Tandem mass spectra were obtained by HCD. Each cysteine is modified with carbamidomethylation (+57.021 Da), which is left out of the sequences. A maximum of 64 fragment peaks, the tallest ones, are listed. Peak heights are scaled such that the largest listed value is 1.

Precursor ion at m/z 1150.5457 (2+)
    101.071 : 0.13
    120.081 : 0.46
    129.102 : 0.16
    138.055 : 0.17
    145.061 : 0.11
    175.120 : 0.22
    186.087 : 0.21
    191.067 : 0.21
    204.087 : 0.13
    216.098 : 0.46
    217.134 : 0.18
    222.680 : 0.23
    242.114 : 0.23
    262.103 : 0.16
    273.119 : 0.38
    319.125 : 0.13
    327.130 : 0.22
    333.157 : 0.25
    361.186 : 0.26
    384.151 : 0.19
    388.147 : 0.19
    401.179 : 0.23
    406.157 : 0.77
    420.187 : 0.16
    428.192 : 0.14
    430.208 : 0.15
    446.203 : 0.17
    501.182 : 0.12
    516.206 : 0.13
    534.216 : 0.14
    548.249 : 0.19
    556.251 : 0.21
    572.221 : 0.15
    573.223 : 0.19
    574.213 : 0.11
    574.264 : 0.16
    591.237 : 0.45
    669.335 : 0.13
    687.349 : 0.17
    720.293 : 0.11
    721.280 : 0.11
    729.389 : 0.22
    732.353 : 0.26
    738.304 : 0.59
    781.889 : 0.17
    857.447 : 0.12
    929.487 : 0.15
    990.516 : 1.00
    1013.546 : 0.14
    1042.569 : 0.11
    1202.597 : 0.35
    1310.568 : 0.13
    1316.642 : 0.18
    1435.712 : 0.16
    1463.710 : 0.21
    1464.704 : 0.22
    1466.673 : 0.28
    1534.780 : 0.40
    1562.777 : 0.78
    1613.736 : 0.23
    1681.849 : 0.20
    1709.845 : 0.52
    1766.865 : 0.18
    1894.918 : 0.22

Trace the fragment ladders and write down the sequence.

For precursor m/z 1150.5457 and charge 2+: neutral mass 2299.077 Da.

y-ion ladder, read starting at the C-terminus, from H2O plus a proton (19.018):
y2 191.067: +172.049 = a gap, perhaps D + G
y3 262.103: +71.036 = A
y4 319.125: +57.022 = G
y5 406.157: +87.032 = S
y6 534.216: +128.059 = Q
y7 591.237: +57.021 = G
y8 738.304: +147.067 = F
y ion 1310.568: +572.264 = an unresolved gap
y ion 1466.673: +156.105 = R
y ion 1613.736: +147.063 = F
Spacing between the final y ion and MH+: 686.35 = an unresolved gap

b ions, from the N-terminus, starting at a proton (1.007):
b2 145.061: +144.054 = a gap, perhaps G + S
b3 242.114: +97.053 = P
b5 446.203: +204.089 = a gap, perhaps F + G
b6 574.264: +128.061 = Q
b7 687.349: +113.085 = L/I
b9 990.516: +303.167 = a gap, perhaps F + R
b11 1202.597: +212.081 = a gap, perhaps D + P
b12 1316.642: +114.045 = N
b13 1463.710: +147.068 = F
b14 1562.777: +99.067 = V
b15 1709.845: +147.068 = F
b16 1766.865: +57.020 = G
b17 1894.918: +128.053 = Q

Sequence with mass gaps: <gap 144.054>P<gap 204.089>QLFR<gap 212.081>NFVFGQSGA<gap 172.049>. Leu and Ile weigh the same, so both are written L.

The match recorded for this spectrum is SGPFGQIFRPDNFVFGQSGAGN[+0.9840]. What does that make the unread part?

Gap 144.054 -> SG (144.053)
Gap 204.089 -> FG (204.090)
Gap 212.081 -> PD (212.080)
Gap 172.049 -> GN[+0.9840] (172.048)
Peptide mass: 2299.066 Da (calculated).

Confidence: high
Peak annotations: 101.071 immonium Q; 120.081 immonium F; 145.061 b2; 186.087 GQ internal; 191.067 y2; 216.098 QS internal; 242.114 b3; 262.103 y3; 273.119 GQS internal; 319.125 y4; 327.130 PDN internal; 333.157 FGQ internal; 361.186 NFV internal; 388.147 y5-H2O; 406.157 y5; 420.187 FGQS internal; 428.192 b5-H2O; 430.208 PFGQ internal; 446.203 b5; 516.206 y6-H2O; 534.216 y6; 556.251 b6-H2O; 573.223 y7-H2O; 574.213 y7-NH3; 574.264 b6; 591.237 y7; 669.335 b7-H2O; 687.349 b7; 720.293 y8-H2O; 721.280 y8-NH3; 732.353 b13^2; 738.304 y8; 781.889 b14^2; 990.516 b9; 1202.597 b11; 1310.568 y13; 1316.642 b12; 1435.712 a13; 1463.710 b13; 1464.704 b13 M+1; 1466.673 y14; 1534.780 a14; 1562.777 b14; 1613.736 y15; 1681.849 a15; 1709.845 b15; 1766.865 b16; 1894.918 b17